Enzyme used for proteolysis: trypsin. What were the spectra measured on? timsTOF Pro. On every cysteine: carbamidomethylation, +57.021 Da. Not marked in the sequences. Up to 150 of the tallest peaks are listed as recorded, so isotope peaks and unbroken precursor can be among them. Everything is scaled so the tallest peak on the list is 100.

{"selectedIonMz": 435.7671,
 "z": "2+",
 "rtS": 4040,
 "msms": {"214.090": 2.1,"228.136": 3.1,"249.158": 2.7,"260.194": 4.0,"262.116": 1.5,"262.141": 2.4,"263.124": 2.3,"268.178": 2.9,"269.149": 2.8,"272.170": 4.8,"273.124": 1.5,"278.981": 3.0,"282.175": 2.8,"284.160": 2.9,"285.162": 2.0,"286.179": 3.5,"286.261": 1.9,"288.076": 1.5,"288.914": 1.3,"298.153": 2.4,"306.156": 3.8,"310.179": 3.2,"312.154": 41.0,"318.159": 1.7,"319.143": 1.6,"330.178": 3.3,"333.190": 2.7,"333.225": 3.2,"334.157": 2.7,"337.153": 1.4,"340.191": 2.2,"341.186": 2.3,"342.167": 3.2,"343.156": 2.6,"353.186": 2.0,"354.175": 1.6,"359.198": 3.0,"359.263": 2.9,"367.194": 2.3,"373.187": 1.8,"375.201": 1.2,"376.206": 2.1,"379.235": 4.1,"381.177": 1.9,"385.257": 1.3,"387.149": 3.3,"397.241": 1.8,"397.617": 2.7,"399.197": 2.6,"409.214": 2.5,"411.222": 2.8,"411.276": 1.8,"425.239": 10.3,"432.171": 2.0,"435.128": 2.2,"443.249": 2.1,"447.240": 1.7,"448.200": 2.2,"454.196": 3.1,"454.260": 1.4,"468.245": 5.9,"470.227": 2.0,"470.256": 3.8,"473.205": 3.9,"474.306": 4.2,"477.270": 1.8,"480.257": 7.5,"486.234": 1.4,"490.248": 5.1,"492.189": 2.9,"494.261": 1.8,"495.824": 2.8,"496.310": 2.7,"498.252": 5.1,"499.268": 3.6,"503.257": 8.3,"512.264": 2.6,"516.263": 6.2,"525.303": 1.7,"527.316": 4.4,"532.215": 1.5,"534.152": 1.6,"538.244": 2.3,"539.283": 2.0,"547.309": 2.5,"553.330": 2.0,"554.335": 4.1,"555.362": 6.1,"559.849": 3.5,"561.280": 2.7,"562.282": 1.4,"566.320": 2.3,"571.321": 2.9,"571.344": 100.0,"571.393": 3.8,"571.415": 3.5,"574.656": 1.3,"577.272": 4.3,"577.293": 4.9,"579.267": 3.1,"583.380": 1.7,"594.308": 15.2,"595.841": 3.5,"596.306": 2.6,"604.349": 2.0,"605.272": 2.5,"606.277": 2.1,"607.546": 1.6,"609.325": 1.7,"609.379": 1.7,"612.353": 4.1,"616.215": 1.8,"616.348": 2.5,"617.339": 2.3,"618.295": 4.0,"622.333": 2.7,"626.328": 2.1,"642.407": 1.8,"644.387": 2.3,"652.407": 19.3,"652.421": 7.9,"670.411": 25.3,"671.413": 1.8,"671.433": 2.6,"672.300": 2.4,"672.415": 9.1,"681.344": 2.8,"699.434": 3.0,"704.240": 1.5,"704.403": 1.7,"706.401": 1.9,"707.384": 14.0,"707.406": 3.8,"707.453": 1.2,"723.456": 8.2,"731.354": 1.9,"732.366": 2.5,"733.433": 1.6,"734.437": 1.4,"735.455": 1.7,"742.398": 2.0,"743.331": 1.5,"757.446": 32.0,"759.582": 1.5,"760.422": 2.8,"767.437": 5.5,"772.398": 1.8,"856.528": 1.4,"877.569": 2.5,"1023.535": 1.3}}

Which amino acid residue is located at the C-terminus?
Lysine, symbol K.

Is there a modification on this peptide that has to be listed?
No reportable modification.

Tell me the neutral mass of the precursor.
869.520 Da, calculated as (m/z − 1.00728) × 2.

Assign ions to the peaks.
260.194 y2 | 282.175 b3-H2O | 284.160 int. SVP | 286.179 y5^2 | 312.154 int. VPD | 359.263 y3 | 379.235 b4-H2O | 397.241 b4 | 411.222 int. VPDV | 425.239 int. PDVL | 494.261 b5-H2O | 512.264 b5 | 553.330 y5-H2O | 571.344 y5 | 652.407 y6-H2O | 670.411 y6 | 671.413 y6 isotope | 706.401 b7-H2O | 757.446 y7

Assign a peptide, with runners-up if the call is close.
ISVPDVLK
Reliability: firm, 99%

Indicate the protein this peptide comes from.
Chromatin modification-related protein eaf3 (alp13, O13953), residues 172 to 179.